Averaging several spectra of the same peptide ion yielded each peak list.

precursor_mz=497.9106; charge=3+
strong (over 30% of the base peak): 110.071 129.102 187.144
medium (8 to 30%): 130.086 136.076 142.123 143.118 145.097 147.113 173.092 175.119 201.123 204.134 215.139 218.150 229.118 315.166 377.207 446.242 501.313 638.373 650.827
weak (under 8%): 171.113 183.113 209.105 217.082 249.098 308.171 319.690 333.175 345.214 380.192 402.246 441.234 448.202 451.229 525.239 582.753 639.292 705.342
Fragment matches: y1-H2O = 129.102, y1-NH3 = 130.086, y1 = 147.113, a2 = 187.144, LD-CO internal = 201.123, y2 = 204.134, b2 = 215.139, SE internal = 217.082, LD internal = 229.118, y3-H2O = 315.166, y3 = 333.175, y4 = 448.202, y9^2 = 525.239, y10^2 = 582.753, y11^2 = 639.292, y6 = 705.342
First choice: TILDSEQEKDEGK (prob. 99%)
Molecular formula: C61H102N16O27; Matched intensity: 53%; Bond coverage: 8 of 12; Source protein: ATP-dependent lipid A-core flippase (msbA, P60752); Residues: 320-332; Taxon: Escherichia coli; Residues whose order the peaks leave open: T1-I2, S5-Q7, E8-K9

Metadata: The sample derives from Escherichia coli. Fragmentation was done with HCD.